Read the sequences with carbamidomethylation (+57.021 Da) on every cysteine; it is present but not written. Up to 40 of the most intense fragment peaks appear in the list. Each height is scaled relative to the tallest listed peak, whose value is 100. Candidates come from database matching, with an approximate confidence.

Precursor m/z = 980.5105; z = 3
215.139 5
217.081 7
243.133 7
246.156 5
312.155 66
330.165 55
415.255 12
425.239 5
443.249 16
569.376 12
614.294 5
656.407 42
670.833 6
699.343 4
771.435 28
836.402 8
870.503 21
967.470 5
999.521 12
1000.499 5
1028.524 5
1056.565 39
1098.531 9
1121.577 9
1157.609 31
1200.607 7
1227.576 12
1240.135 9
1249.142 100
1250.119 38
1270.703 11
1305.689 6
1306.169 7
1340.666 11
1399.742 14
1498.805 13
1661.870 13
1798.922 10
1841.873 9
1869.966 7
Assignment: LSELPSAWSVAHYVELTGEVDSPLLAR 99%
Calculated monoisotopic mass: 2938.5076 Da; Error: +0.7 ppm; Explained intensity: 80%; Protein's organism: Escherichia coli; Observed mass: 2938.510 Da; Stretches of unproven order: L1-E3, S6-A7, W8-V10, G18-E19, P23-L25, A26-R27
Assigned peaks: int. LT (215.14), int. SE (217.08), int. EL (243.13), y2 (246.16), b3-H2O (312.16), b3 (330.17), a4 (415.26), b4-H2O (425.24), b4 (443.25), y5 (569.38), y6 (656.41), y7 (771.44), y8 (870.50), y10 (1056.57), y20^2 (1121.58), y11 (1157.61), y22^2 (1200.61), y23-H2O^2 (1240.14), y23^2 (1249.14), y12 (1270.70), y24^2 (1305.69), y13 (1399.74), y14 (1498.81), y15 (1661.87), y16 (1798.92), y17 (1869.97)

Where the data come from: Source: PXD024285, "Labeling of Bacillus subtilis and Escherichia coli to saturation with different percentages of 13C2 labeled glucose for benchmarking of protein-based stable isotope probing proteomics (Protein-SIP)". The study covers Escherichia coli and Bacillus subtilis subsp. subtilis 6051-HGW. Cell pellets lysed in SDS/DTT buffer at 95 °C, FASP tryptic digestion; 400-800 ng peptides on C18 precolumn and 50 cm PepMap C18 column, 140 min gradient, Q Exactive Plus, MS1 resolution 70,000, data-dependent MS/MS. Sample details: strain: K12; material: cells; medium: M9 minimal medium with glucose; treatment: glucose-2-13C labeling; dose: 0% 13C2 glucose (natural abundance). Digest: trypsin. MS2 spectra: HCD, acquired on Q Exactive Plus.